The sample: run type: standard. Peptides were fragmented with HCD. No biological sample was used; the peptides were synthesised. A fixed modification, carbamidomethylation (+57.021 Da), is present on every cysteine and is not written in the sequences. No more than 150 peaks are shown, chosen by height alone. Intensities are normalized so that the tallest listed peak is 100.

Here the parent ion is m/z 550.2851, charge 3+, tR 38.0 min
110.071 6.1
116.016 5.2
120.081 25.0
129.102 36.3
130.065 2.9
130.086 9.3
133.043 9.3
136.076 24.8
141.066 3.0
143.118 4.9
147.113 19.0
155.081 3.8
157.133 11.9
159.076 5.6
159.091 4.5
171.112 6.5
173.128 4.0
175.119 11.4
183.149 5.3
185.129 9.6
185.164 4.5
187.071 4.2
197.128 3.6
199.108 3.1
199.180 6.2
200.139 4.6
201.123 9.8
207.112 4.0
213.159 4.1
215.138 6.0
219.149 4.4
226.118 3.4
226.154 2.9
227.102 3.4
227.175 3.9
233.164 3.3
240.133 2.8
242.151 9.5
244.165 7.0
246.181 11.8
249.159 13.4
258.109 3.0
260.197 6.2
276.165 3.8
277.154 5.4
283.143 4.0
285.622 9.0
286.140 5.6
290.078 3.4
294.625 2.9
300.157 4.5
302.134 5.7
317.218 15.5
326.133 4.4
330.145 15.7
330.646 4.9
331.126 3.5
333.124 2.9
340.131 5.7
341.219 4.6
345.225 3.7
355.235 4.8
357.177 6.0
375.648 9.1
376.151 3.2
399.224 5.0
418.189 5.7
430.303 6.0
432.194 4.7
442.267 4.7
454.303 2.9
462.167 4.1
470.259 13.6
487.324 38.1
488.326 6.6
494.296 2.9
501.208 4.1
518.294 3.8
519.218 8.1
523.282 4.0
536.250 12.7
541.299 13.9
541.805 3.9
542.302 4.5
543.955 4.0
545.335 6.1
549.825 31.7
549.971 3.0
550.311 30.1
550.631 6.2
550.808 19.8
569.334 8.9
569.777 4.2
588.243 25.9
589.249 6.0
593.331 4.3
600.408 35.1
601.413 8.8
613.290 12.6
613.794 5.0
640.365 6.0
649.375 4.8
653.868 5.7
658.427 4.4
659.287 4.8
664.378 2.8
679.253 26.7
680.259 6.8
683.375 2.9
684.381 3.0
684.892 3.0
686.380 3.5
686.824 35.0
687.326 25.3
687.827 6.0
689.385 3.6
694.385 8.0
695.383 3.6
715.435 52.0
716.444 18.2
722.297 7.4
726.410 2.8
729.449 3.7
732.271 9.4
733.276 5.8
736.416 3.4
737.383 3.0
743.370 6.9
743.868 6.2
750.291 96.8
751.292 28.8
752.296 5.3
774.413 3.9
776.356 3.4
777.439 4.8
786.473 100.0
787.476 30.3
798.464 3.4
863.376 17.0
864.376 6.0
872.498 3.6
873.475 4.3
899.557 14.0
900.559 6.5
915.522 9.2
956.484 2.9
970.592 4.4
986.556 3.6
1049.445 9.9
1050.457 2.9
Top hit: KCETCAIADLGLAVK
Estimated probability: 99%
Close rivals: none
Modified residues: only the fixed ones; Mass error: +0.6 ppm; Matched intensity: 53%; Neutral mass: 1647.833 Da
Ions assigned: 129.102 y1-H2O; 130.086 y1-NH3; 133.043 imm. C(cam); 143.118 int(LG-CO); 147.113 y1; 157.133 int(AI-CO); 159.076 int(AD-CO); 171.112 int(LG); 185.129 int(AI); 187.071 int(AD); 242.151 int(GLA); 244.165 y5++; 246.181 y2; 286.140 int(DLG); 290.078 int(CE); 300.157 int(IAD); 317.218 y3; 331.126 b5-H2O++; 333.124 int(TCA); 340.131 b5++; 341.219 int(GLAV); 355.235 int(LGLA); 357.177 int(ADLG); 375.648 b6++; 376.151 b6++ iso1; 399.224 int(DLGL); 430.303 y4; 432.194 b7++; 462.167 int(ETCA); 487.324 y5; 488.326 y5 iso1; 501.208 b4-H2O; 519.218 b4; 600.408 y6; 601.413 y6 iso1; 679.253 b5; 680.259 b5 iso1; 715.435 y7; 716.444 y7 iso1; 722.297 a6; 750.291 b6; 751.292 b6 iso1; 752.296 b6 iso2; 786.473 y8; 787.476 y8 iso1; 863.376 b7; 864.376 b7 iso1; 899.557 y9; 900.559 y9 iso1; 970.592 y10; 1049.445 b9; 1050.457 b9 iso1